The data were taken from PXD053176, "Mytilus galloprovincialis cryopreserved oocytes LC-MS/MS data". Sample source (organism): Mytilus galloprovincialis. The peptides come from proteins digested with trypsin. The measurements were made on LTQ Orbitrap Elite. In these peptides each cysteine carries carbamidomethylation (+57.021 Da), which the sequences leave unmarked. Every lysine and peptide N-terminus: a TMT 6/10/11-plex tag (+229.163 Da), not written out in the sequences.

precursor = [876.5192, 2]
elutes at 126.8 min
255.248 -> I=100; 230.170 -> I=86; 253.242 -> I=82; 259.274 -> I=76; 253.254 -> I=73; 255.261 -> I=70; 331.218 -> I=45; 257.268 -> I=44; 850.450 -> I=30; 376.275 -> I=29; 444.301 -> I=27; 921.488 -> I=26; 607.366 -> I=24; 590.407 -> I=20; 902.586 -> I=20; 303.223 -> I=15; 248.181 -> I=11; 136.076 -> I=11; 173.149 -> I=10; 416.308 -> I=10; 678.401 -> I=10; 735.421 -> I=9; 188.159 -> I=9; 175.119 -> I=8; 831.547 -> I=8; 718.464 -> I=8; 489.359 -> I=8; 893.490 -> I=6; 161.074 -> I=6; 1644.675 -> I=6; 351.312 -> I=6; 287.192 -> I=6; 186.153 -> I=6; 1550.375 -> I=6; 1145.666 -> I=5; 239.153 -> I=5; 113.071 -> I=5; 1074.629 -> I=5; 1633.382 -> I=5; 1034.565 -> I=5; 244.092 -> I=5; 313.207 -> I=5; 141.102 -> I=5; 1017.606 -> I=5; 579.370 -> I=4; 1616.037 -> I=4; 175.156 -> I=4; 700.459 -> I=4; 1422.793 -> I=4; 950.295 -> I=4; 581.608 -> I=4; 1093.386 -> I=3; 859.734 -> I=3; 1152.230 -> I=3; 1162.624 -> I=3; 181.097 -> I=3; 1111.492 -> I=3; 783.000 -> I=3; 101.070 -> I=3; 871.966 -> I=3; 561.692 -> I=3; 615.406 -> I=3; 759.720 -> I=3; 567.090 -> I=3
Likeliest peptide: TIYAGN(deam)AIQTLK
Estimated confidence: very high
Modifications: deamidation on N6
Formula: C74[13C]8H136N16[15N]2O23
Mass error: +0.2 ppm
Explained intensity: 42%
Bonds covered: 11 of 11
Protein match: Electron transfer flavoprotein subunit alpha (MGAL_10B018844, A0A8B6GN87)
Fragment ions:
255.248 -> I=100 unknown; 230.170 -> I=86 cleaved tag; 253.242 -> I=82 unknown; 259.274 -> I=76 unknown; 253.254 -> I=73 unknown; 255.261 -> I=70 unknown; 331.218 -> I=45 b1; 257.268 -> I=44 unknown; 850.450 -> I=30 b6; 376.275 -> I=29 y1; 444.301 -> I=27 b2; 921.488 -> I=26 b7; 607.366 -> I=24 b3; 590.407 -> I=20 y3; 902.586 -> I=20 y6; 303.223 -> I=15 a1; 248.181 -> I=11 unknown; 136.076 -> I=11 Imm-Y; 173.149 -> I=10 unknown; 416.308 -> I=10 a2; 678.401 -> I=10 b4; 735.421 -> I=9 b5; 188.159 -> I=9 unknown; 175.119 -> I=8 unknown; 831.547 -> I=8 y5; 718.464 -> I=8 y4; 489.359 -> I=8 y2; 893.490 -> I=6 a7; 161.074 -> I=6 unknown; 1644.675 -> I=6 unknown; 351.312 -> I=6 unknown; 287.192 -> I=6 unknown; 186.153 -> I=6 unknown; 1550.375 -> I=6 unknown; 1145.666 -> I=5 y9; 239.153 -> I=5 unknown; 113.071 -> I=5 unknown; 1074.629 -> I=5 y8; 1633.382 -> I=5 unknown; 1034.565 -> I=5 b8; 244.092 -> I=5 int(AGN(deam)); 313.207 -> I=5 unknown; 141.102 -> I=5 unknown; 1017.606 -> I=5 y7; 579.370 -> I=4 a3; 1616.037 -> I=4 unknown; 175.156 -> I=4 unknown; 700.459 -> I=4 y4-H2O; 1422.793 -> I=4 unknown; 950.295 -> I=4 unknown; 581.608 -> I=4 unknown; 1093.386 -> I=3 unknown; 859.734 -> I=3 unknown; 1152.230 -> I=3 unknown; 1162.624 -> I=3 b9; 181.097 -> I=3 unknown; 1111.492 -> I=3 unknown; 783.000 -> I=3 unknown; 101.070 -> I=3 Imm-Q; 871.966 -> I=3 unknown; 561.692 -> I=3 unknown; 615.406 -> I=3 unknown; 759.720 -> I=3 unknown; 567.090 -> I=3 unknown